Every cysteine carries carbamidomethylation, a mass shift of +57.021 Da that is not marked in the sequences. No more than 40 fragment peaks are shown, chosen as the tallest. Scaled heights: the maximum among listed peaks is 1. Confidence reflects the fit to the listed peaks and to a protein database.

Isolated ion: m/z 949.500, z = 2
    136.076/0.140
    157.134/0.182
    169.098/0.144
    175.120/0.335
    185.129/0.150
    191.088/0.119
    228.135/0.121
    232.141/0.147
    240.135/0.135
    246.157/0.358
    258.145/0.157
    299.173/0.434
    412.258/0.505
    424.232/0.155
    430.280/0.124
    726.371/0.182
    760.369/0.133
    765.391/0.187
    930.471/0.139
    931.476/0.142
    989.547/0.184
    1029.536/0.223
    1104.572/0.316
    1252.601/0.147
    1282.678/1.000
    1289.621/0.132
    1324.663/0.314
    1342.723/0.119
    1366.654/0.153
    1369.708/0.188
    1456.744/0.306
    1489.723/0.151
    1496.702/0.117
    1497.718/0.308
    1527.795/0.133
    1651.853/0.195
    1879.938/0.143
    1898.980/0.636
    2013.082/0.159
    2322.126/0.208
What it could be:
  LGSLASSPGVVAVGAVGEN(deam)GR [probable, 90%]
Chemical formula: C80H136N24O29
Organism: Streptomyces rimosus
Neutral mass: 1896.985 Da
Order taken from the database: L1-S3, P8-V10, A12-V13, G14-N19
Peak assignments:
y1	175.120
internal AVG	228.135
y2	232.141
b3-18	240.135
b3	258.145
internal AVGA	299.173
y8	760.369
y10	930.471
y10 13C	931.476
y11	1029.536
y14	1282.678
y15	1369.708
y16	1456.744
y17	1527.795

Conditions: The material is from Streptomyces rimosus subsp. rimosus. Recorded for this sample: material: cells. Proteolysis: trypsin. Mass spectrometer used: Q Exactive HF. Note that fragments of known charge are reported as if singly charged.